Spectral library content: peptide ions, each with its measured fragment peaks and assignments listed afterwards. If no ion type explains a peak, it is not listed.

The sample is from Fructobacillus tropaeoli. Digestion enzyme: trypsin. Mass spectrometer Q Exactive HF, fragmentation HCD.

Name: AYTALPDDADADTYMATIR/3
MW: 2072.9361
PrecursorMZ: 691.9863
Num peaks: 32
70.066 666 P immonium
74.061 246 T immonium
86.097 314 L/I immonium
88.040 91 D immonium
104.053 152 M immonium
136.076 999 Y immonium
159.076 59 DA-28 internal
173.092 159 TA internal
175.119 252 y1
185.091 81 PD-28 internal
187.071 92 DA internal
207.113 460 a2
213.087 179 PD internal
235.107 251 b2
237.123 128 YT-28 internal
265.118 85 YT internal
286.175 107 TAL internal
302.097 73 DDA internal
318.145 294 b3-18
328.113 289 PDD internal
336.154 228 b3
389.181 398 b4-18
389.249 186 y3
399.151 159 PDDA internal
407.192 174 b4
460.287 535 y4
492.280 86 a5
502.266 138 b5-18
514.177 289 PDDAD internal
520.279 78 b5
591.328 524 y5
754.395 134 y6
Est. probability: 99%

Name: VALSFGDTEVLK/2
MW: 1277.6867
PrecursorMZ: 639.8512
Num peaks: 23
72.081 646 V immonium
74.061 28 T immonium
84.081 36 K-17 immonium
86.097 999 L/I immonium
120.081 145 F immonium
129.102 60 y1-18
130.086 33 y1-17
143.118 343 a2
147.113 101 y1
157.134 76 AL-28 internal
171.113 625 b2
173.128 113 LS-28 internal
185.128 48 AL internal
201.123 139 LS internal
260.196 57 y2
272.160 47 ALS internal
284.197 60 b3
353.219 35 b4-18
359.263 62 y3
403.145 30 GDTE internal
488.306 19 y4
589.354 73 y5
761.404 66 y7
Est. probability: 99%

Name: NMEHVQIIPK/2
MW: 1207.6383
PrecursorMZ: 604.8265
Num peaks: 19
70.066 284 P immonium
72.081 129 V immonium
84.045 41 E-18 immonium
84.081 205 K-17 immonium
86.097 999 L/I immonium
87.056 63 a1
101.071 54 Q immonium
101.108 50 K immonium
110.072 141 H immonium
129.102 231 y1-18
130.087 60 y1-17
147.113 190 y1
218.096 67 a2
226.155 176 y2-18
244.165 835 y2
246.090 67 b2
512.190 51 b4
611.259 64 b5
739.317 72 b6
Est. probability: 99%